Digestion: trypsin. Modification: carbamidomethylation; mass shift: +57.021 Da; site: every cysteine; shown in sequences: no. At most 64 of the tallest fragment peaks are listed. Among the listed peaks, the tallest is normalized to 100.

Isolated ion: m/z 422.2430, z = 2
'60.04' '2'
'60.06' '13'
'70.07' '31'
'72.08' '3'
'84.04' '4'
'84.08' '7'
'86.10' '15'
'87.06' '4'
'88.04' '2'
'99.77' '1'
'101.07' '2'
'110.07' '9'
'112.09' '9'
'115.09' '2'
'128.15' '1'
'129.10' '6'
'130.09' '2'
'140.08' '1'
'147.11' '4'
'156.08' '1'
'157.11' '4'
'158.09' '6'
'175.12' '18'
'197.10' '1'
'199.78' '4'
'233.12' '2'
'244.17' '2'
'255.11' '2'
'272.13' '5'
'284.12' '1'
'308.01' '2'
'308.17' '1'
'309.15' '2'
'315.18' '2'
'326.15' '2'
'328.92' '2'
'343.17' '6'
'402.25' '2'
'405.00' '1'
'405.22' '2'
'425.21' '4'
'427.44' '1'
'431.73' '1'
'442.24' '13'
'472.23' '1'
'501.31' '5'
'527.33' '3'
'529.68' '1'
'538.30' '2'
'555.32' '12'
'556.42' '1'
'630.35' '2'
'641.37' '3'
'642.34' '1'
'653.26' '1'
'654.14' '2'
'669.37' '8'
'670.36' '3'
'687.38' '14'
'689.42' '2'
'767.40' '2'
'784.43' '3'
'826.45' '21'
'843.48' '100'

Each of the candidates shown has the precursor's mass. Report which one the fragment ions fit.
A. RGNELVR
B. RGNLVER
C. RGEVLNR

Selected: C, RGEVLNR. The b and y ions that match come to 4 for A, 4 for B and 9 for C.

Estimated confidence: secure, 99%
Fragment assignments:
843.48,prec
175.12,y1
86.10,immonium L/I
687.38,y6
442.24,b4
555.32,b5
112.09,immonium R-NH3
669.37,b6
343.17,b3
158.09,y1-NH3
501.31,y4
272.13,y2-NH3
84.04,immonium E-H2O
157.11,y1-H2O
425.21,b4-NH3
87.06,immonium N
641.37,a6
72.08,immonium V
670.36,y6-NH3
527.33,a5
402.25,y3
538.30,b5-NH3
326.15,b3-NH3
630.35,y5
315.18,a3
197.10,b2-NH3